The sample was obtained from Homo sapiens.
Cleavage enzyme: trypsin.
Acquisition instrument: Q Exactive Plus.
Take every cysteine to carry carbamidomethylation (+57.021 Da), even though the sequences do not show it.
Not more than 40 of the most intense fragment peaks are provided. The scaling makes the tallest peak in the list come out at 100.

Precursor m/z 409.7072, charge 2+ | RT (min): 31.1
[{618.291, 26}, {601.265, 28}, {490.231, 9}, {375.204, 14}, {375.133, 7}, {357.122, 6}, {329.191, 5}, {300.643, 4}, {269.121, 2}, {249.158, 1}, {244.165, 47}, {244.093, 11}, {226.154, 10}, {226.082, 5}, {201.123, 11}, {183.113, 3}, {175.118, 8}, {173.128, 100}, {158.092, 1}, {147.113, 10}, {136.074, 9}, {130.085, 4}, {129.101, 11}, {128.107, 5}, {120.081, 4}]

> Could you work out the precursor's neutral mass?
817.400 Da; that is (m/z − 1.00728) times 2.

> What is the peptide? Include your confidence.
SLQDMPK, 98%

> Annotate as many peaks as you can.
129.10 y1-H2O; 130.09 y1-NH3; 147.11 y1; 173.13 a2; 183.11 b2-H2O; 201.12 b2; 226.15 y2-H2O; 244.09 internal QD; 244.17 y2; 300.64 y5-H2O++; 375.13 internal QDM; 375.20 y3; 490.23 y4; 601.27 y5-NH3; 618.29 y5

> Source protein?
Cell cycle and apoptosis regulator protein 2 (CCAR2, Q8N163), residues 687 to 693.

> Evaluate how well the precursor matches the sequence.
theoretical_mz=409.7075; error=-0.7 ppm.

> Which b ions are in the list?
b2.

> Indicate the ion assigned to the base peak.
What appears at m/z 173.128 is a2, namely the first 2 residues (SL), charge 1+, minus CO.